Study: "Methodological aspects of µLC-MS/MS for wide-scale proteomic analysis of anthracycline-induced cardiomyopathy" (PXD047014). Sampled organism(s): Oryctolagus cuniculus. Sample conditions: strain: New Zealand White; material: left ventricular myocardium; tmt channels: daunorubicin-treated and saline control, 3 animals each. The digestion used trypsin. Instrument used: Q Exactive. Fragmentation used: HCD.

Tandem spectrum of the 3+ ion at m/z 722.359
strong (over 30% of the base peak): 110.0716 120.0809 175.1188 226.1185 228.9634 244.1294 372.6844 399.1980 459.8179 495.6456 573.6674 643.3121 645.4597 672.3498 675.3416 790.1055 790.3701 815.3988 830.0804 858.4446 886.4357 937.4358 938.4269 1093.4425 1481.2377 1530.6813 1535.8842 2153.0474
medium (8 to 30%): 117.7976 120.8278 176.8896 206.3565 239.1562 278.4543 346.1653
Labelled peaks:
  886.4357 b(10)
  175.1188 y(1)
  120.0809 immonium F
  643.3121 b(7)
  399.1980 b(9)-18(2+)
  790.3701 y(7)
  675.3416 y(6)
  937.4358 y(8)
  815.3988 b(9)
  372.6844 b(8)(2+)
  858.4446 a(10)
  244.1294 internal-TAA
  226.1185 internal-TAA-18
Putative peptide: RGTGGVDTAAVGSVFDISNADR (90%)
PTMs: none | Molecular formula: C89H145N29O34 | Calculated mass: 2164.0509 Da | Bonds covered: 8 of 21 | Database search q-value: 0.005 | Protein match: Creatine kinase M-type (CKM, P00563) | Protein positions: 320-341